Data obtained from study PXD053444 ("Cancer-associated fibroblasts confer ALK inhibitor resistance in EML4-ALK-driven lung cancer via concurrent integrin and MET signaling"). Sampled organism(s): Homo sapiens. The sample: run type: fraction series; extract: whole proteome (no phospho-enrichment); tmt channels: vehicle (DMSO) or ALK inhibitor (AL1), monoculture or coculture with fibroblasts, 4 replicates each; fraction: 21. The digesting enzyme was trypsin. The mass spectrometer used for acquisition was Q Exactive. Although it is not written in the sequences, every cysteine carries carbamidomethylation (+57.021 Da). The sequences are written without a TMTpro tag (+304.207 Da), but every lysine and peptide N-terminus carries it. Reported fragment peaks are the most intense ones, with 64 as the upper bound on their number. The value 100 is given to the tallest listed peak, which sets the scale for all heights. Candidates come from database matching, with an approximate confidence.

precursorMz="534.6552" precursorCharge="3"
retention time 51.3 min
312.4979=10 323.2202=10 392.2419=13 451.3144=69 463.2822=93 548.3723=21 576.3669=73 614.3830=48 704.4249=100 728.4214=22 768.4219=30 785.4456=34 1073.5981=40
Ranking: {"SAIQLGNYK": "99%"}
Mods: only the fixed ones; Precursor error: +0.2 ppm; Protein match: Decorin (DCN, P07585); Organism: Homo sapiens; Measured neutral mass: 1600.944 Da; Residues whose order the peaks leave open: none
Peaks accounted for:
* 451.3144 = y1
* 614.3830 = y2
* 728.4214 = y3
* 785.4456 = y4
* 392.2419 = b1
* 463.2822 = b2
* 576.3669 = b3
* 704.4249 = b4
* 768.4219 = y4-NH3
* 548.3723 = a3